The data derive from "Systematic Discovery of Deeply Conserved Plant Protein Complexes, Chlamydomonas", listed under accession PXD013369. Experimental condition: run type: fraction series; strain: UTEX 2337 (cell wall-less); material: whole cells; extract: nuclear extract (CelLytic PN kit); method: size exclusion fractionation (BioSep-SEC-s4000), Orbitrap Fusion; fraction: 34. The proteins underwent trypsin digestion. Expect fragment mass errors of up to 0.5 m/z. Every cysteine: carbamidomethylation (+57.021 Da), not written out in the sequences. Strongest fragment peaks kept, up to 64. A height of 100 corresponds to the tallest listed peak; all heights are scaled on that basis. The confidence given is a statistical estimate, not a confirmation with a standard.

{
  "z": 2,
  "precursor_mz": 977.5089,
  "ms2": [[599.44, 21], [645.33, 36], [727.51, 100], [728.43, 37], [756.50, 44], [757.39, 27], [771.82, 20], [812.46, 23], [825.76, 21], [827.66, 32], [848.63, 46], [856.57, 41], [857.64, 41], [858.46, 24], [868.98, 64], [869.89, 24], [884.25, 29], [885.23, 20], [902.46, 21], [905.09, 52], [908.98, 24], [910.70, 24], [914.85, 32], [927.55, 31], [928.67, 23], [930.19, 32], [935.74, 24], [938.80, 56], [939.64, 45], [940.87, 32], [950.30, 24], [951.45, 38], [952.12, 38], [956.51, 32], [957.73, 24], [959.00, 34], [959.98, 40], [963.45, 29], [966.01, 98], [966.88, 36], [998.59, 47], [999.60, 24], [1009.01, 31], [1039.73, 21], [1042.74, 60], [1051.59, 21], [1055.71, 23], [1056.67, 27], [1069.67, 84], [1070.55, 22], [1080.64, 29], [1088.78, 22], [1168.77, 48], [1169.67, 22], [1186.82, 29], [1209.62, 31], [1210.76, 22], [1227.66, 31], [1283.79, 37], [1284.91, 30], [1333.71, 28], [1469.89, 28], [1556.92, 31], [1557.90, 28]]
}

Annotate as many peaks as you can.
727.51 y6, 856.57 y7 +E, 927.55 y8 +A, 998.59 y9 +A, 1069.67 y10 +A, 1168.77 y11 +V, 1283.79 y12 +D, 1469.89 y14 +GE, 1556.92 y15 +S, 956.51 b10, 1227.66 b13 +AAE, 1051.59 y10-18, 1080.64 b12-18, 1209.62 b13-18, 728.43 y6 isotope, 928.67 y8 isotope, 999.60 y9 isotope, 1070.55 y10 isotope, 1169.67 y11 isotope, 1210.76 b13-18 isotope, 1284.91 y12 isotope, 1557.90 y15 isotope

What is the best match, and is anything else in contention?
- GLQVSGEDVAAAEPDVLRK	very strong, 99%

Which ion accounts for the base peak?
The ion y6 accounts for m/z 727.51: the last 6 residues (PDVLRK), charge 1+.

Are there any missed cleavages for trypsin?
The number of missed sites is 1: after R18.

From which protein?
Glutamyl-tRNA reductase binding protein (GluTRBP, E9N731), residues 173 to 191.

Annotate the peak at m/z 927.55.
Ion: y8. m/z: 927.55. Corresponds to the last 8 residues (AEPDVLRK), charge 1+.